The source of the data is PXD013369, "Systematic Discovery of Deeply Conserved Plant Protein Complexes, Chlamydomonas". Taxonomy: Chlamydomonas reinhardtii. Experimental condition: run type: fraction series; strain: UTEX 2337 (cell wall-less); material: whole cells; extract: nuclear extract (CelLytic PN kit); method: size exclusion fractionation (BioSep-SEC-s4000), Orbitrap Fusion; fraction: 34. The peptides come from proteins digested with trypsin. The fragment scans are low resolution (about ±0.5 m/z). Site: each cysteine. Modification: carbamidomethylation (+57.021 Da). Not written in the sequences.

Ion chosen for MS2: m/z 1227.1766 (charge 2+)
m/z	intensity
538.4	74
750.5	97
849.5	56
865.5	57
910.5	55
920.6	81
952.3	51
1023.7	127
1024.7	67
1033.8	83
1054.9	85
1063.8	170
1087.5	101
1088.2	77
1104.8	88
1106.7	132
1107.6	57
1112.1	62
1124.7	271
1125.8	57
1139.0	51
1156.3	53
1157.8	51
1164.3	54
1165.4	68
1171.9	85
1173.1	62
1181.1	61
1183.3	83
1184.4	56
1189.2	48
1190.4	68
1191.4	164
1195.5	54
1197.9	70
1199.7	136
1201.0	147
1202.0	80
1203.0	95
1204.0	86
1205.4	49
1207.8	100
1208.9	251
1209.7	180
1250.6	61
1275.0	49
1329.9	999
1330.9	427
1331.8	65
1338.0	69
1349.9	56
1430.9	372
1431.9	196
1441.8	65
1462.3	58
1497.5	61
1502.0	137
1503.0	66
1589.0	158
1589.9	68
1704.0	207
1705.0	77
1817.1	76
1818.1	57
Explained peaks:
- y8, 849.5
- y9, 920.6
- y10, 1033.8
- y11, 1104.8
- y13, 1329.9
- y14, 1430.9
- y15, 1502.0
- y16, 1589.0
- y17, 1704.0
- y18, 1817.1
- y21^2, 1063.8
- b7, 750.5
- b8, 865.5
- b10, 1023.7
- b11, 1124.7
- b13, 1349.9
- y21-H2O^2, 1054.9
- b11-H2O, 1106.7
- b10+i, 1024.7
- b11-H2O+i, 1107.6
- b11+i, 1125.8
- y13+i, 1330.9
- y14+i, 1431.9
- y15+i, 1503.0
- y16+i, 1589.9
- y17+i, 1705.0
- y18+i, 1818.1
Peptide matches:
1. LVDPVLLDSATPQALANALYALGK [very likely, 90%]
Chemical formula: C112H185N27O34; Monoisotopic mass: 2452.3577 Da; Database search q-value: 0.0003